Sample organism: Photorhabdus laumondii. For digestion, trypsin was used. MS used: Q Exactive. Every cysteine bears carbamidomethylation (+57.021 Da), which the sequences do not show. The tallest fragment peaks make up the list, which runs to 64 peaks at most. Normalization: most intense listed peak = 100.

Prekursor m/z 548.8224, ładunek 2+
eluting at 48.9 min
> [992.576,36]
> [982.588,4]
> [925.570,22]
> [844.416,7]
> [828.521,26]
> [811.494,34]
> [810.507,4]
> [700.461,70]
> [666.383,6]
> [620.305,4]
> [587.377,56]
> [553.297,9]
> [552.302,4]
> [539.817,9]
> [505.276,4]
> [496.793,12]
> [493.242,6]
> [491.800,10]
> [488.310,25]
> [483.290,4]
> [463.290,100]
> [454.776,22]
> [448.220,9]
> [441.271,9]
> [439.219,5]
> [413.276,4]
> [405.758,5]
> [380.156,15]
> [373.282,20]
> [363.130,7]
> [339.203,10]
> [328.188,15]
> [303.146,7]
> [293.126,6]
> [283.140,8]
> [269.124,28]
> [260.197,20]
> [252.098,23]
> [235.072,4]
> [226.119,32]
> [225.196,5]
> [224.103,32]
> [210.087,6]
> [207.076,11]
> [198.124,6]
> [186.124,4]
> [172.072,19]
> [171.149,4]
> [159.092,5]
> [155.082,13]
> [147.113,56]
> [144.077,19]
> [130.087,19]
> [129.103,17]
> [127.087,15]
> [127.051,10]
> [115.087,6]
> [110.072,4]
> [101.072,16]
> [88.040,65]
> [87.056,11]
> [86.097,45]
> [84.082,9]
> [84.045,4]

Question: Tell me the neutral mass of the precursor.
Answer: Neutral mass = 2 × (m/z − 1.00728) = 1095.630 Da.

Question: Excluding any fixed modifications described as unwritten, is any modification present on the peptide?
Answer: No reportable modification.

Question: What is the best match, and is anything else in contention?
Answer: NGPQLVDLIK, confident

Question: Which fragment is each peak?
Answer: imm(Q-NH3) 84.045, imm(K-NH3) 84.082, imm(L/I) 86.097, a1 87.056, imm(D) 88.040, imm(Q) 101.072, internal GP-CO 127.087, y1-H2O 129.103, y1-NH3 130.087, a2 144.077, y1 147.113, internal GP 155.082, b2 172.072, internal PQ-CO 198.124, internal PQ 226.119, b3-NH3 252.098, y2 260.197, b3 269.124, internal GPQ 283.140, internal LVD 328.188, internal PQL 339.203, y3 373.282, b4-NH3 380.156, y7-H2O++ 405.758, internal LVDL 441.271, y8-NH3++ 454.776, y8++ 463.290, y9-NH3++ 483.290, y4 488.310, y9++ 491.800, b5-NH3 493.242, precursor-H2O++ 539.817, internal PQLVD 553.297, y5 587.377, internal PQLVDL 666.383, y6 700.461, y7-H2O 810.507, y7-NH3 811.494, y7 828.521, y8 925.570, y9 982.588